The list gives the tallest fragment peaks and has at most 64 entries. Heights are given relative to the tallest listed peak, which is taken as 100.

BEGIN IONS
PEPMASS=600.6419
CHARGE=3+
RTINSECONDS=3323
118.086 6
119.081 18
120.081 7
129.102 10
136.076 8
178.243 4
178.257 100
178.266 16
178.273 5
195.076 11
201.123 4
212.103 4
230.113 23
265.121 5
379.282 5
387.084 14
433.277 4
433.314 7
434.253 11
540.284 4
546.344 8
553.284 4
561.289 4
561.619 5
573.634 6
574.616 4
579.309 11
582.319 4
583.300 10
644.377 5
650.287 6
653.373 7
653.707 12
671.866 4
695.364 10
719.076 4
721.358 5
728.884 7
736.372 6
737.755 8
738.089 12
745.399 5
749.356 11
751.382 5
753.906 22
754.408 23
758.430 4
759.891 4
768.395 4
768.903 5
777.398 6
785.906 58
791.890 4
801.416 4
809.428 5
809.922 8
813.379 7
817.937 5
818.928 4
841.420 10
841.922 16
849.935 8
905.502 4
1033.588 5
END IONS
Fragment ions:
- y13++, 785.906
- b2, 230.113
- y13-CH4SO++ isotope, 754.408
- y13-CH4SO++, 753.906
- b14++, 841.922
- precursor-CH4SO+++, 579.309
- b12-NH3++, 695.364
- y14-NH3++, 841.420
- y14++, 849.935
- y7, 813.379
- y12++, 728.884
- immonium F, 120.081
- y13-NH3++, 777.398
- y1, 118.086
- y14-CH4SO++, 817.937
- b13++ isotope, 768.903
- y2, 265.121
- b2-H2O, 212.103
- y2-CH4SO, 201.123
- b13++, 768.395
- b13-NH3++, 759.891
- y11++, 671.866
Peptide call: TQNNFRLLFKGSEM(ox)V
Match confidence: very strong
Monoisotopic mass: 1798.9036 Da | Bonds covered: 7 of 14 | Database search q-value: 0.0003 | Observed mass: 1798.904 Da | Residues whose order the peaks leave open: F5-L8, F9-E13

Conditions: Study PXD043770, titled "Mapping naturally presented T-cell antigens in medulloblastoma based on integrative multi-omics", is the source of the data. Sample: Homo sapiens. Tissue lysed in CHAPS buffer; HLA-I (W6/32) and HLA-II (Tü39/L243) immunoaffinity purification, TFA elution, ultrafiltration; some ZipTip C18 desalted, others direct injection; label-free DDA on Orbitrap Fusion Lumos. Was there a digestion step? No, the peptides were measured without protease treatment. Acquired on Orbitrap Fusion Lumos with HCD.